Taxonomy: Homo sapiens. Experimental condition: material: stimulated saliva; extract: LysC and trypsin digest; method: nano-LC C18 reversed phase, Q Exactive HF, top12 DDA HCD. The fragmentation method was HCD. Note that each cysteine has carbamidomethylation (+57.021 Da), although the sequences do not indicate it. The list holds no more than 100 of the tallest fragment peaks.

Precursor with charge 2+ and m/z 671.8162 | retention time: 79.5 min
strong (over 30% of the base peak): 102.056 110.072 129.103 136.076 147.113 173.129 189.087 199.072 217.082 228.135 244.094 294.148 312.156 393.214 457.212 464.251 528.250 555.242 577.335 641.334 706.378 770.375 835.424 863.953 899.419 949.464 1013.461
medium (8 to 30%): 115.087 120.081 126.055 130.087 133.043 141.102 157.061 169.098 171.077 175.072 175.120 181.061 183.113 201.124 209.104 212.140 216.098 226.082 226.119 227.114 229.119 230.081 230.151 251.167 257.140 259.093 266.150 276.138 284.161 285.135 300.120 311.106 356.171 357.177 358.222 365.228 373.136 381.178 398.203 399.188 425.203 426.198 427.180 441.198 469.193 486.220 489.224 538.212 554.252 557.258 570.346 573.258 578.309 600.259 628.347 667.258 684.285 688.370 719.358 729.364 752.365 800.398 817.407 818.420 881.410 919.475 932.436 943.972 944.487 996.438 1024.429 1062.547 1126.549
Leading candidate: ESLNEELAYM[Oxidation]K 99%
Modifications: oxidation on M10; Neutral mass: 1341.618 Da; Order not fixed by the main ion series: E1-S2
Peaks accounted for:
mz,ion
528.25,y4
294.15,y2
457.21,y3
1013.46,y8
641.33,y5
199.07,b2-H2O
770.38,y6
129.10,y1-H2O
899.42,y7
949.46,y8-CH4SO
835.42,y7-CH4SO
136.08,imm Y
147.11,y1
464.25,y4-CH4SO
312.16,b3-H2O
555.24,b5-H2O
577.34,y5-CH4SO
217.08,b2
706.38,y6-CH4SO
393.21,y3-CH4SO
173.13,internal SL-CO
228.14,internal LN
189.09,a2
102.06,a1
244.09,internal NE
201.12,internal SL
426.20,b4-H2O
130.09,y1-NH3
373.14,internal NEE
230.15,y2-CH4SO
996.44,y8-NH3
752.37,y6-H2O
881.41,y7-H2O
311.11,internal YM[Oxidation]
1062.55,y9-CH4SO
427.18,b4-NH3
1126.55,y9
486.22,internal LNEE
183.11,internal SL-H2O
226.08,internal NE-H2O
684.29,b6-H2O
276.14,y2-H2O
259.09,internal EE
357.18,internal LNE
216.10,internal NE-CO
573.26,b5